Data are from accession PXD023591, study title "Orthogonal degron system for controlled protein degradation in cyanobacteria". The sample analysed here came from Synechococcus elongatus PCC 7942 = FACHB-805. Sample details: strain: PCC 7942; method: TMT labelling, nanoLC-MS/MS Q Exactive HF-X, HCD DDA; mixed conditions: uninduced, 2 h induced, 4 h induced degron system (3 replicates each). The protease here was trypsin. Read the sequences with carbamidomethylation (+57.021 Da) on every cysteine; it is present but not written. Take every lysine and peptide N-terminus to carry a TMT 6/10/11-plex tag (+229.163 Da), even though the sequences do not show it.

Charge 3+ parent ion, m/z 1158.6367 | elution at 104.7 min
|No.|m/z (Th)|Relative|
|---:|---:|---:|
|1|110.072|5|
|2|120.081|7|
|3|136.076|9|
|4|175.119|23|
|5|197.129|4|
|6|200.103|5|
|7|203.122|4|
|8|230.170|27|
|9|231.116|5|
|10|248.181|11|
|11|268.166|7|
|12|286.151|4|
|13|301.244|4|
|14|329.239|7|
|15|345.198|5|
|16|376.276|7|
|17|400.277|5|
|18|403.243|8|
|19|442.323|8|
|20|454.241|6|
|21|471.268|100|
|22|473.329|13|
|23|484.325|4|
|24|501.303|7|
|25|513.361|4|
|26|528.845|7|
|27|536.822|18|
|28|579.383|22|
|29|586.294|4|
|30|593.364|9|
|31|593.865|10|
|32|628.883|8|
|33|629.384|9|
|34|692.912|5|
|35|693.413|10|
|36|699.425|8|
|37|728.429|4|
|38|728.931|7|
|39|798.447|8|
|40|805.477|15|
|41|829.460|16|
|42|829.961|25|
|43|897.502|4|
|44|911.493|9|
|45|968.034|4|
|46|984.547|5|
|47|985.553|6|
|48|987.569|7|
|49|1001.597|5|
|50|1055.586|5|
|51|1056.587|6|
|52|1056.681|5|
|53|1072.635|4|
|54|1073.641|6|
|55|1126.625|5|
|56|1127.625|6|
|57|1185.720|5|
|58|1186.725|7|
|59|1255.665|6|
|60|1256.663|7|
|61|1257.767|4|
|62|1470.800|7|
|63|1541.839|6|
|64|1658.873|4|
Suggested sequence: VLHPEPVAIAQASDYLATLEAASVLVDPAQR
Conf.: 99%
Mods: only the fixed ones | Calculated mass: 3472.8769 Da | Matched intensity: 78% | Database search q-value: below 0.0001 | Neutral mass: 3472.888 Da | Order not shown by the fragments: P4-E5, P6-V7, S13-D14, Y15-L19, S23-V24, L25-V26, P28-Q30
Assignments:
mz,ion
471.27,y4
230.17,cleaved tag
829.96,b14^2 M+1
175.12,y1
579.38,b3
536.82,b8^2
829.46,b14^2
805.48,b5
593.87,b9^2 M+1
593.36,b9^2
136.08,imm(Y)
629.38,b10^2 M+1
442.32,b2
628.88,b10^2
798.45,y7
403.24,b5^2
268.17,int. PVA
1256.66,y12 M+1
329.24,b1
1186.73,b9 M+1
728.93,b12^2 M+1
501.30,b7^2
454.24,y4-17
985.55,y9 M+1
1255.67,y12
1127.63,y11 M+1
1056.59,y10 M+1
1541.84,b28-18^2
1073.64,b8 M+1
1126.63,y11
692.91,b11^2
984.55,y9
1055.59,y10
200.10,int. AQ
1185.72,b9
1001.60,b7
110.07,imm(H)
586.29,y5
728.43,b12^2
1072.64,b8
197.13,int. PV
301.24,a1
286.15,y2-17